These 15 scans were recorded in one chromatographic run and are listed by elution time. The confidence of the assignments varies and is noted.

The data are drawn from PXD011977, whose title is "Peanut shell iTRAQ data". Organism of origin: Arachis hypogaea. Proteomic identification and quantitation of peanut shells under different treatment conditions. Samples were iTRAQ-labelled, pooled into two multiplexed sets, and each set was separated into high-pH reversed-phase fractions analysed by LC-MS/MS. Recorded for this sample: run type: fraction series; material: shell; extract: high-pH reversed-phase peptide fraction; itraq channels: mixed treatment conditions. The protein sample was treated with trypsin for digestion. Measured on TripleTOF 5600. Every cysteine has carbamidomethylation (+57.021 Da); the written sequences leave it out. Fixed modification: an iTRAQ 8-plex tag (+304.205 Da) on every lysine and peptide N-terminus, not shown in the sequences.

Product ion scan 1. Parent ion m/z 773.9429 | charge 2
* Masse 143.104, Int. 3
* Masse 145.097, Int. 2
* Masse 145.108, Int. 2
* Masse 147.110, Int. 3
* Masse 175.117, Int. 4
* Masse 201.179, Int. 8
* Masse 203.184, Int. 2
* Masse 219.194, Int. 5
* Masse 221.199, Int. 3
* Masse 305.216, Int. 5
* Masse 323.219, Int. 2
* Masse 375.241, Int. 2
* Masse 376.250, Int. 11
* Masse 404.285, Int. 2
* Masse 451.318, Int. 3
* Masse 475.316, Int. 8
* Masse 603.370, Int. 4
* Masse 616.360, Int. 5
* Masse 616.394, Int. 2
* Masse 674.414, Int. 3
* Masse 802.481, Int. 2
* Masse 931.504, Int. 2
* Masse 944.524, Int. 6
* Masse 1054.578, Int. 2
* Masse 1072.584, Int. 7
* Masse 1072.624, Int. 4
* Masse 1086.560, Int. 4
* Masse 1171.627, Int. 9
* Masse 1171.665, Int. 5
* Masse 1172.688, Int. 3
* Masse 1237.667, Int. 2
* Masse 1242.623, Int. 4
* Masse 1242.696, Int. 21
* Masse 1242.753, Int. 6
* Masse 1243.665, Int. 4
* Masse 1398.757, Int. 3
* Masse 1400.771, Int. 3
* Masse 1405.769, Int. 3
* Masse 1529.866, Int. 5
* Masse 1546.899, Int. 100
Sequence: AVQAQEGIASLR
How sure: very high, 99%
Error: -4.5 ppm
Cleavages seen: 8 of 11
Assignments:
175.117: y1
375.241: y3
376.250: b1
475.316: b2
603.370: b3
674.414: b4
802.481: b5
931.504: b6
944.524: y9
1054.578: y10-18
1072.584: y10
1171.627: y11

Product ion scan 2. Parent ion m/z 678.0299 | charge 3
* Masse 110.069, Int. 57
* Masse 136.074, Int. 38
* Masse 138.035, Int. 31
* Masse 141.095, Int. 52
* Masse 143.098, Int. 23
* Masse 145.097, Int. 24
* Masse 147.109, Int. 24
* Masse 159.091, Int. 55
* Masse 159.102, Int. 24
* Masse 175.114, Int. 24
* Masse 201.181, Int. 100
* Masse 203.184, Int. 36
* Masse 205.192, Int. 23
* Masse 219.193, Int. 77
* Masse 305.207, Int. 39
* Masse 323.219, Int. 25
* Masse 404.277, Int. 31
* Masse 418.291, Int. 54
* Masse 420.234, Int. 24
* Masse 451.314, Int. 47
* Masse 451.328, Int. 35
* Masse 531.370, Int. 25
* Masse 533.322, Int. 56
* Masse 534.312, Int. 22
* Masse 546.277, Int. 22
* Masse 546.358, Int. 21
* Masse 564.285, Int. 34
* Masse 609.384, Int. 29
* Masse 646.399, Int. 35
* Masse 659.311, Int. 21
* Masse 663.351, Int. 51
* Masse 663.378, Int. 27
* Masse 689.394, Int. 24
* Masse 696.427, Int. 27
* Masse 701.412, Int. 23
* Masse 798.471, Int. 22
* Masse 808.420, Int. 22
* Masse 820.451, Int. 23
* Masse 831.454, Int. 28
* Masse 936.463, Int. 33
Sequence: DGSIMQWDVSTGK
How sure: moderate, 70%
Not ruled out: other (very low, 30%)
Assignments:
159.091: imm. W
305.207: tag ion
420.234: b1
451.314: y1
546.277: b3-18
564.285: b3
609.384: y3
696.427: y4
808.420: b5
936.463: b6

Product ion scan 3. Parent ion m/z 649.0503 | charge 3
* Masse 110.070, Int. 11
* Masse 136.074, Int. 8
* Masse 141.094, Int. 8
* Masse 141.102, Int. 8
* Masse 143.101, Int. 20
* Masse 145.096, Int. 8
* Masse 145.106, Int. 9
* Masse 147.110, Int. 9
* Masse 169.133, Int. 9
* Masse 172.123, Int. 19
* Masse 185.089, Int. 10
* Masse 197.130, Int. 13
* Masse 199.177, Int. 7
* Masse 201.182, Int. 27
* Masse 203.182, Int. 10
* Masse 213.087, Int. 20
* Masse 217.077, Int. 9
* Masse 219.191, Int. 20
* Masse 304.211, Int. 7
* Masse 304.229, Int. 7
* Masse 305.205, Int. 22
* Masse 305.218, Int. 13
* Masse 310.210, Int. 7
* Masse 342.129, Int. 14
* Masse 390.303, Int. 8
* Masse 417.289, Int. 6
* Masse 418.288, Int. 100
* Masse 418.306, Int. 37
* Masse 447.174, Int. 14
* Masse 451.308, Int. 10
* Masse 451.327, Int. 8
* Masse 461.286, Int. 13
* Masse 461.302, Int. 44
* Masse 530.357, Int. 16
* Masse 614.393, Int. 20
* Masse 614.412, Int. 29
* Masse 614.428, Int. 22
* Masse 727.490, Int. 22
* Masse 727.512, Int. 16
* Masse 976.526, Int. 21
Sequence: IPVILEPKPDES
How sure: high, 90%
Error: -5.3 ppm
Cleavages seen: 4 of 11
Assignments:
390.303: a1
447.174: y4
614.412: b3
727.512: b4
976.526: y6

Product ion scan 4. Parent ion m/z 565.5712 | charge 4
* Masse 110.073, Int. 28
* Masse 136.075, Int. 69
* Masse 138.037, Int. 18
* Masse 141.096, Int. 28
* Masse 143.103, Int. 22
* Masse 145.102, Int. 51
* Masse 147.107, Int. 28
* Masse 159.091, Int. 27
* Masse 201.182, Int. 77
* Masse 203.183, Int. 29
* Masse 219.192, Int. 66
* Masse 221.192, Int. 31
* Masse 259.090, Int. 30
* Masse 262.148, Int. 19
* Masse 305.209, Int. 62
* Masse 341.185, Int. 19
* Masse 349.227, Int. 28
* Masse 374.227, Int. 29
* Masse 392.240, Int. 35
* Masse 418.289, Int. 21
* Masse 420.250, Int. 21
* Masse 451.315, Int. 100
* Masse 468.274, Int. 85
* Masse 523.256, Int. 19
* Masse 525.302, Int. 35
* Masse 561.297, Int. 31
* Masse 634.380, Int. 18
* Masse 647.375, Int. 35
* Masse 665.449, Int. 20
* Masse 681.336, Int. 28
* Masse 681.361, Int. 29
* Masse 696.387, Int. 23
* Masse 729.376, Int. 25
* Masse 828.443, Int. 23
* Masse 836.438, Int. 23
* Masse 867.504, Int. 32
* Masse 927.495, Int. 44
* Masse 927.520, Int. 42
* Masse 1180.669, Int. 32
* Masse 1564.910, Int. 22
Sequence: YINGTIIPRPPPIQYGR
How sure: low, 45%
Not ruled out: other (low, 55%)
Assignments:
136.075: imm. Y
468.274: b1
523.256: y4
647.375: y11^2
836.438: b5-17
927.495: y8
1180.669: y10
1564.910: y14

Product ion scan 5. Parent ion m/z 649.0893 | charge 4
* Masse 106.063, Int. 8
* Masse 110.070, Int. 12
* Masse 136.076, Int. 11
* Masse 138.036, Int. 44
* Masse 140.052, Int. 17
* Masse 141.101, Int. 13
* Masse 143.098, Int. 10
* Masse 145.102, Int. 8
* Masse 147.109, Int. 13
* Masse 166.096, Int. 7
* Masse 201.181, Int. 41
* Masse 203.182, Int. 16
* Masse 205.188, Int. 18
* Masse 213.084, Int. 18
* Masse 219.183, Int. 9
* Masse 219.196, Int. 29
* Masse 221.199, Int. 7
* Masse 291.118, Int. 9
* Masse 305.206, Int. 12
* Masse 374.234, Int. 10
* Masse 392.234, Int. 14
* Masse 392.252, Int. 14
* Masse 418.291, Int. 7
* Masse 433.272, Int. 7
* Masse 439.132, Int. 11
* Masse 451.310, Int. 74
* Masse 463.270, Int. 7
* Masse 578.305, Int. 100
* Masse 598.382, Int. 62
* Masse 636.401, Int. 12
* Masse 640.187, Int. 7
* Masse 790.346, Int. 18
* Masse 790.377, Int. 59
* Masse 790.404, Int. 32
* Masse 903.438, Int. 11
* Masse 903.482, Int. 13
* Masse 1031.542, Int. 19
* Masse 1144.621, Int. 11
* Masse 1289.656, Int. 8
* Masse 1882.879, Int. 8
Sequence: QVLENGSSNYEEIDIFK
How sure: low, 45%
Not ruled out: other (low, 55%)
Assignments:
136.076: imm. Y
433.272: b1
451.310: y1
598.382: y2
1882.879: b14

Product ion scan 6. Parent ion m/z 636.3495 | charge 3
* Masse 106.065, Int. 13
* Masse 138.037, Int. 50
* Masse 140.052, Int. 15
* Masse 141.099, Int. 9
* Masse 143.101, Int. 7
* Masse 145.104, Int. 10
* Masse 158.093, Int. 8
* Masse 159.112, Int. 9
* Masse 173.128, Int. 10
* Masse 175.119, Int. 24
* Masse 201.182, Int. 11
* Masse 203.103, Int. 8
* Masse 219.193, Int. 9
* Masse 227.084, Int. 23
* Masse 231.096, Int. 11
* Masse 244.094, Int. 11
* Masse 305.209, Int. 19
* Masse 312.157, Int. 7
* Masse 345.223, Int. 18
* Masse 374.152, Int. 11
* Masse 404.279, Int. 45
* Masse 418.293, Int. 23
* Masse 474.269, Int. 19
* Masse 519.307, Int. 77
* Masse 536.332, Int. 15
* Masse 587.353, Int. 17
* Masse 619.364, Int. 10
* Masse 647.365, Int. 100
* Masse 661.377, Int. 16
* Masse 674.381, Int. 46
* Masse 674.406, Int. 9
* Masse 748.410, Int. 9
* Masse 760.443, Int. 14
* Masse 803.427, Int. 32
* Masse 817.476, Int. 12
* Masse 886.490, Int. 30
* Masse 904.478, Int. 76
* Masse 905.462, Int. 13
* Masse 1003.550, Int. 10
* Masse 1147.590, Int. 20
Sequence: no peptide assigned

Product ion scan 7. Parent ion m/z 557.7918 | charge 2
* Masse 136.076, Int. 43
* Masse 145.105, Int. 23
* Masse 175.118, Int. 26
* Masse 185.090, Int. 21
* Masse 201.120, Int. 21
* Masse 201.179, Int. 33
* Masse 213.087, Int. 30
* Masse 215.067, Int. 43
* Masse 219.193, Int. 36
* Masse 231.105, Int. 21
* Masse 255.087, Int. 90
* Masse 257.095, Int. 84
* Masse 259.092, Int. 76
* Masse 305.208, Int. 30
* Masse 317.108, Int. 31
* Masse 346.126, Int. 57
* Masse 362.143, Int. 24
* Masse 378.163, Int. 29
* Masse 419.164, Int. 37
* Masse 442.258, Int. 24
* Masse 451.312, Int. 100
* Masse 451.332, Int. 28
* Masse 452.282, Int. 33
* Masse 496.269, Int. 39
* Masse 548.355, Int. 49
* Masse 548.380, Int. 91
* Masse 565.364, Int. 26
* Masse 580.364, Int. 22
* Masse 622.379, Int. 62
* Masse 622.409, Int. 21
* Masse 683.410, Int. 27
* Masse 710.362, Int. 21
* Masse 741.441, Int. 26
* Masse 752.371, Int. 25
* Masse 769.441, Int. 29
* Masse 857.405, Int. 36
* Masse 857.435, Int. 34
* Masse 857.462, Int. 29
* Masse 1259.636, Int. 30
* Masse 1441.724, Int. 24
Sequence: FLGFPDD
How sure: low, 50%
Not ruled out: other (low, 50%)
Assignments:
346.126: y3
452.282: b1
565.364: b2
622.379: b3
769.441: b4

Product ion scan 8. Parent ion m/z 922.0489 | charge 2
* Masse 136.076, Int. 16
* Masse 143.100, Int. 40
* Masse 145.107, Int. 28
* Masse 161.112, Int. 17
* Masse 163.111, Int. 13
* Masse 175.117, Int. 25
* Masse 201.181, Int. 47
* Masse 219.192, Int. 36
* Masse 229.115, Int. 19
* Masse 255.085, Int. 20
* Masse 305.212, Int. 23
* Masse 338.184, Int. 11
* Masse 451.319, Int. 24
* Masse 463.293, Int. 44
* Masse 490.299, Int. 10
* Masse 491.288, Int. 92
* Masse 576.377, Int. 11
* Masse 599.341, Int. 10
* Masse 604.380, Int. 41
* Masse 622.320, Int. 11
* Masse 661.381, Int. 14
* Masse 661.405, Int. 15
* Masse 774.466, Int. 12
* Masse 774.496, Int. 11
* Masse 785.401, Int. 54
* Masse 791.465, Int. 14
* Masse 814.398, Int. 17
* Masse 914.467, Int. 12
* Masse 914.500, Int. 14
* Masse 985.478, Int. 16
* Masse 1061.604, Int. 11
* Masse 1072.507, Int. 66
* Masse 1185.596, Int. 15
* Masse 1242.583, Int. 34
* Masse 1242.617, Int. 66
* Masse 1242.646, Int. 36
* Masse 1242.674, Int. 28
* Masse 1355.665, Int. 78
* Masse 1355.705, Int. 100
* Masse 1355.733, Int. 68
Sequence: FFLGIGIPGDAK
How sure: high, 90%
Error: -1.8 ppm
Cleavages seen: 3 of 11
Assignments:
305.212: tag ion
451.319: y1
599.341: b2
791.465: y5

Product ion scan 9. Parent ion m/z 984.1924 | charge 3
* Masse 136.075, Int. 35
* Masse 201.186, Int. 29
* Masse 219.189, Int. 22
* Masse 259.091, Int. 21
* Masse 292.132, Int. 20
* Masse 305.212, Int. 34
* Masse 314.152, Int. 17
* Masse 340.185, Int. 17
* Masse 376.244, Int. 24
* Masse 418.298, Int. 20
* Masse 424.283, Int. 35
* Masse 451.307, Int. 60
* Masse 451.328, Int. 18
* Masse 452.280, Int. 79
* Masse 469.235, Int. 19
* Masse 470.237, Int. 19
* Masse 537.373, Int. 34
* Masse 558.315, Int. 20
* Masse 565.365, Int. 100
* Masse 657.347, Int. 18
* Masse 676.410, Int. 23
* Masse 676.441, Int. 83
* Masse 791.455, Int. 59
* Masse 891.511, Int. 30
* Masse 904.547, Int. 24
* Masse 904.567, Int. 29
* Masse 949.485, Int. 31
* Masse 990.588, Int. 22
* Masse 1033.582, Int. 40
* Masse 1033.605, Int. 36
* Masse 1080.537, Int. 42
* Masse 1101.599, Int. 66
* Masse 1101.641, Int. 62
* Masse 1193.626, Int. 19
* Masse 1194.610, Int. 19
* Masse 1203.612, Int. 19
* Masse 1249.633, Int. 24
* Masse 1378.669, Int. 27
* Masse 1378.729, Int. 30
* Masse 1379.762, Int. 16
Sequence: ATNQTEMLIGGSGTAIPSFLVAPNTR
How sure: low, 60%
Not ruled out: other (low, 40%)
Assignments:
305.212: tag ion
376.244: b1
470.237: y4-17
949.485: b6
1080.537: b7
1101.599: y10
1193.626: b8

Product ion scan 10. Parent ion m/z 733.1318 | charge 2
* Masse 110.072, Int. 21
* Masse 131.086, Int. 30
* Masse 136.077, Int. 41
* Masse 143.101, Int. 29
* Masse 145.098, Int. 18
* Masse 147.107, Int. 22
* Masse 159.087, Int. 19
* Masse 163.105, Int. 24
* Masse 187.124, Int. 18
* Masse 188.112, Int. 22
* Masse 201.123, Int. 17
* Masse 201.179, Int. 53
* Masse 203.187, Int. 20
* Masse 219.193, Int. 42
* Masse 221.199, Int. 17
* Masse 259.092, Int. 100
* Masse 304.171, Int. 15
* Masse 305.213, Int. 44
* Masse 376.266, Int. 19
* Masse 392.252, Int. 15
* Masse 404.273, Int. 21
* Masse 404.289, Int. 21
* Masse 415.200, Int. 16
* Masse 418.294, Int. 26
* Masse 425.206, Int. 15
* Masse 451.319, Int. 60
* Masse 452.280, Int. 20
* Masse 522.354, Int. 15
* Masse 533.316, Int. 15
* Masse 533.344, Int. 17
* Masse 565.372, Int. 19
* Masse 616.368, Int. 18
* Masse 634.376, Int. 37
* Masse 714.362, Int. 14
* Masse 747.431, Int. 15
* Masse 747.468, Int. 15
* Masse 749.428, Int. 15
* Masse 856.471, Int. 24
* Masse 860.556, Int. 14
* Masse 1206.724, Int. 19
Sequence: unassigned

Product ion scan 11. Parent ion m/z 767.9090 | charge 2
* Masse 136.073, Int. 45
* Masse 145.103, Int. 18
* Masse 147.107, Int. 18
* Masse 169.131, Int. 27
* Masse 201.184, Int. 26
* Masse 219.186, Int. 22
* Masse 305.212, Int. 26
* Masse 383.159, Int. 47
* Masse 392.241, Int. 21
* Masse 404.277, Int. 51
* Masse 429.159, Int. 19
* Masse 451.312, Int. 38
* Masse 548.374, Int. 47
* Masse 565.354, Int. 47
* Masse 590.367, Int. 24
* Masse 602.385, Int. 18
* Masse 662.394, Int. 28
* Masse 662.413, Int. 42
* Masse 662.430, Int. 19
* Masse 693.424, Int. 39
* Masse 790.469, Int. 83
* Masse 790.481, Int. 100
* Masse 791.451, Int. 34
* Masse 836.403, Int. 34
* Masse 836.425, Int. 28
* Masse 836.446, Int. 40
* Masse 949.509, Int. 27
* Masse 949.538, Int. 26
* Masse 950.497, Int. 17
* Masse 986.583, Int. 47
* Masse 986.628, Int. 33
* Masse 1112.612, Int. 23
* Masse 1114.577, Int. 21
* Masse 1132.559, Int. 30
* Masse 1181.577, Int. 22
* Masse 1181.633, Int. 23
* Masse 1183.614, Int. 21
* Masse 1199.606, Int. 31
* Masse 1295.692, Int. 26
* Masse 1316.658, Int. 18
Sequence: unassigned
Several fragments fit a peptide of similar m/z: VWMDLYSIPVPGAGGK (3+), giving y5 693.424, y6 790.469, b4 836.425, b5 949.509, b7 1199.606

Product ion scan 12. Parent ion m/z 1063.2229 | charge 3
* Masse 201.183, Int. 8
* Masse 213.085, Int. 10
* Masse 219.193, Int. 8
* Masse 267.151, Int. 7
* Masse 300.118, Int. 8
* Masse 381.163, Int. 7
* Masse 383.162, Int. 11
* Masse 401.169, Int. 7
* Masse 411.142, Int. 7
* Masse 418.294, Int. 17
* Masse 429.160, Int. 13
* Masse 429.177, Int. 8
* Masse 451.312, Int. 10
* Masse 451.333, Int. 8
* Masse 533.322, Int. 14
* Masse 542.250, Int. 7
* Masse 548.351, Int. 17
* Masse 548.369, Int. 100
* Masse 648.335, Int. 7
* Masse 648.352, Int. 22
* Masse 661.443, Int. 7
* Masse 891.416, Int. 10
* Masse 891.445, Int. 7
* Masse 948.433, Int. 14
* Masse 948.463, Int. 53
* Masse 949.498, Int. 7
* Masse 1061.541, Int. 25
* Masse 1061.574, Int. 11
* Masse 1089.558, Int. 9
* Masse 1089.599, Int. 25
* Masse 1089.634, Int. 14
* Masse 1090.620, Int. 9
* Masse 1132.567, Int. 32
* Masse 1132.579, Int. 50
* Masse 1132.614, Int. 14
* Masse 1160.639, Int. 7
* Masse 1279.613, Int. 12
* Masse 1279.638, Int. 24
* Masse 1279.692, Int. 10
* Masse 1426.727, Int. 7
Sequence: no peptide assigned

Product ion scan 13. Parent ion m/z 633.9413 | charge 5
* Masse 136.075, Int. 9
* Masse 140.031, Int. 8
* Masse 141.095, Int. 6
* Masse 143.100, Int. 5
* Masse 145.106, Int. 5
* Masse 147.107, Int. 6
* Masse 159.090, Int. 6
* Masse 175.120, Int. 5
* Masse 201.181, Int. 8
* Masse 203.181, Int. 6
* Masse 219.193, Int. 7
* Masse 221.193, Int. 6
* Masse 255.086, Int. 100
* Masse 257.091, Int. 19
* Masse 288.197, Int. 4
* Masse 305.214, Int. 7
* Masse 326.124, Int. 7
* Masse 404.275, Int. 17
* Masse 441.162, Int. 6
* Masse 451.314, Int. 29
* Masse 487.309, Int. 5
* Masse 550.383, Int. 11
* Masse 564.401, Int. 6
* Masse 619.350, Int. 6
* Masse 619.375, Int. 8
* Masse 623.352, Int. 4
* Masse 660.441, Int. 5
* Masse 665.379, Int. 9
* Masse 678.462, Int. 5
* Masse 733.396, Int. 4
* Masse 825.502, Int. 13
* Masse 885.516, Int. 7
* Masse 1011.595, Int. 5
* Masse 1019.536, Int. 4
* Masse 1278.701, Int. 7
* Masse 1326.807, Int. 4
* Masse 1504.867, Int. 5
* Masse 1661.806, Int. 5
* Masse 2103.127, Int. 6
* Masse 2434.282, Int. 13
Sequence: VTNLSEDTREPDLLELFRPFGAVSR
How sure: high, 90%
Error: -2.3 ppm
Cleavages seen: 8 of 24
Assignments:
175.120: y1
305.214: tag ion
404.275: b1
487.309: b2-18
619.375: b3
733.396: y7
1019.536: y9-17
1278.701: y11
1504.867: y13
1661.806: b12
2103.127: y18
2434.282: y21

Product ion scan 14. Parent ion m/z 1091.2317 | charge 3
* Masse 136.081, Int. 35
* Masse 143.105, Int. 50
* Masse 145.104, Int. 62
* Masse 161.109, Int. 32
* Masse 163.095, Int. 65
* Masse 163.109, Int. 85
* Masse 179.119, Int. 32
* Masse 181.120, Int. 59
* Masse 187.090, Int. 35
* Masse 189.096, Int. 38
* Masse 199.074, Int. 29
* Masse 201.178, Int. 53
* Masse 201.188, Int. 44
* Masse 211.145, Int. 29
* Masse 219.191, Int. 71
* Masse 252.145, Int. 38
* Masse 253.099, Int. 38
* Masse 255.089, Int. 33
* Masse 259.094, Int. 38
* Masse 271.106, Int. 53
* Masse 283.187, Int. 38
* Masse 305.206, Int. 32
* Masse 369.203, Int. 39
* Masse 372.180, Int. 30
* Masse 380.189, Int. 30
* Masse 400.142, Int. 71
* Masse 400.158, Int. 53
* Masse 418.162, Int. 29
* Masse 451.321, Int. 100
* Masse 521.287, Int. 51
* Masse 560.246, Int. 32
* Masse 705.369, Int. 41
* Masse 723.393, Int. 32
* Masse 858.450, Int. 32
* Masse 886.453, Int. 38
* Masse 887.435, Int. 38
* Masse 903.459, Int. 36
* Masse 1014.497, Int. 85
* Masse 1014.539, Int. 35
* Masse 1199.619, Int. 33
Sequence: unidentified

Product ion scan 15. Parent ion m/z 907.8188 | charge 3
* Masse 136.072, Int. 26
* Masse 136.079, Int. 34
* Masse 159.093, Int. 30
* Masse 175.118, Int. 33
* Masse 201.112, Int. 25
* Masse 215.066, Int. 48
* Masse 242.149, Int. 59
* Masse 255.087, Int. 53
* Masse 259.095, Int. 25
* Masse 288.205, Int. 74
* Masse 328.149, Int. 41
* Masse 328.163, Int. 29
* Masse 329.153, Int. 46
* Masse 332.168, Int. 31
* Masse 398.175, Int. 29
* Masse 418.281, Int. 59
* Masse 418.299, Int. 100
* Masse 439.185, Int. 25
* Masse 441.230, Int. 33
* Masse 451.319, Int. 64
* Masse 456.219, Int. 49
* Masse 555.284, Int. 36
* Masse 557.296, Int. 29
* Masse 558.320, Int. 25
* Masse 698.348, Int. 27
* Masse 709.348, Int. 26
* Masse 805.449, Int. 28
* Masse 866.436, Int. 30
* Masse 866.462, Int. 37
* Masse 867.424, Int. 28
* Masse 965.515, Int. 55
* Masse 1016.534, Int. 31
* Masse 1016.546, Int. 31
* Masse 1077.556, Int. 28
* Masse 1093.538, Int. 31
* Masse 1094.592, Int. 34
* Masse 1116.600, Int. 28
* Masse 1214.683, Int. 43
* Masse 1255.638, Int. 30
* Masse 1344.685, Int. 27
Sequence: unassigned